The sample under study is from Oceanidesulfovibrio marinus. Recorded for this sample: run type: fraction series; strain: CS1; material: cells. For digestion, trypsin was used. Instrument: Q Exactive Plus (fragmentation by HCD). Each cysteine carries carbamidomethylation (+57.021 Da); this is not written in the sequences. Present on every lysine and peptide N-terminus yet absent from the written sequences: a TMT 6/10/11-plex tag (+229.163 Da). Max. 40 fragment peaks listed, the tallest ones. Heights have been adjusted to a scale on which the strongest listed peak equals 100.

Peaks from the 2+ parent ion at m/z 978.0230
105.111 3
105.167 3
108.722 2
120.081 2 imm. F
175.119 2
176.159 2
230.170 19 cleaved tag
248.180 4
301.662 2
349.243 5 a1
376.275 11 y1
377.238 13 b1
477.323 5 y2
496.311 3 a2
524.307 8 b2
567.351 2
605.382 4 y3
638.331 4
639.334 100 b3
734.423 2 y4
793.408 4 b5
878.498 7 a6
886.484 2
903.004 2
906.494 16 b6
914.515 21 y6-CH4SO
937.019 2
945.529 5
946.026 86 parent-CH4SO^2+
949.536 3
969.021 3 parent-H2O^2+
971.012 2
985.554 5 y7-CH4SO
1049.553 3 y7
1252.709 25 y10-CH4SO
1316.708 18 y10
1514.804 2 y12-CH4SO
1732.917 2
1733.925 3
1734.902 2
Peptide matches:
1) FFDPGLAPM[Oxidation]EQTK | 0.99
Elemental formula: C84[13C]8H141N17[15N]2O25S; Calculated mass: 1954.0276 Da; Precursor mass error: +2.0 ppm; Intensity explained: 89%; Bond coverage: 9 of 12; Protein match: Uncharacterized protein (E8L03_02615, A0ABX6NE63); Protein positions: 37-49; Observed mass: 1954.031 Da; Order taken from the database: P4-G5, A7-M9